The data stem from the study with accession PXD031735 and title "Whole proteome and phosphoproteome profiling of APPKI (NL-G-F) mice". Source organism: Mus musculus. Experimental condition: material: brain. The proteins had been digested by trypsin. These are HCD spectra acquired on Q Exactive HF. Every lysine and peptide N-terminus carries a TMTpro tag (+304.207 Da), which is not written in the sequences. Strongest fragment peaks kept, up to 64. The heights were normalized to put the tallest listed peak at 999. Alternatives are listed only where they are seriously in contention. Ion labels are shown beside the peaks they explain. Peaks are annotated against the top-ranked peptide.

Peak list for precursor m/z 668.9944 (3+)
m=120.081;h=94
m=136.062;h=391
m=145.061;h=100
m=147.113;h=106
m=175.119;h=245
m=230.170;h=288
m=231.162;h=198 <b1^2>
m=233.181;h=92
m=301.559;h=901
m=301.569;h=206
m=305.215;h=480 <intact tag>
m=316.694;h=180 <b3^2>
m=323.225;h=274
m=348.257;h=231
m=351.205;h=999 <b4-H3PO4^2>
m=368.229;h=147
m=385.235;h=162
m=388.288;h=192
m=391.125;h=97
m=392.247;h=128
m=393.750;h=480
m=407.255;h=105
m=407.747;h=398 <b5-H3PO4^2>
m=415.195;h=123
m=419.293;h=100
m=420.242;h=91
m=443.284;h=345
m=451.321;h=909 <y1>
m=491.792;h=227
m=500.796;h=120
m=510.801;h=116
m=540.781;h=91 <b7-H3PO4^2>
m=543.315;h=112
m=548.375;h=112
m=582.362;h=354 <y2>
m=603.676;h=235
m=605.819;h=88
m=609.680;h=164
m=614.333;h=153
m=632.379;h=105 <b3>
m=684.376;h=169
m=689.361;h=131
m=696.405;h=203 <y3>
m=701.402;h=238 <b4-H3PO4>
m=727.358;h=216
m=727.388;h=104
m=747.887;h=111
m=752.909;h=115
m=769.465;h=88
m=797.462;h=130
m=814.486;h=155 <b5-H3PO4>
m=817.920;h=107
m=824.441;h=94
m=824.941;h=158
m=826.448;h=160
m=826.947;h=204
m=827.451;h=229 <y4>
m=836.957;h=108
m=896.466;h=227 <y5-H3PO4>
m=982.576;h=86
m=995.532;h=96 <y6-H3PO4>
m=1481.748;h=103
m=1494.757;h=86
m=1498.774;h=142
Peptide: RNGS(+79.97)IVS(+79.97)MNMK
Probability correct: 0.99
Share of listed intensity explained: 36%; Cleavages seen: 6 of 10; Source protein: Potassium voltage-gated channel subfamily B member 1 (Kcnb1, Q03717); Protein's organism: Mus musculus; Order not fixed by the main ion series: N2-G3, S4-S7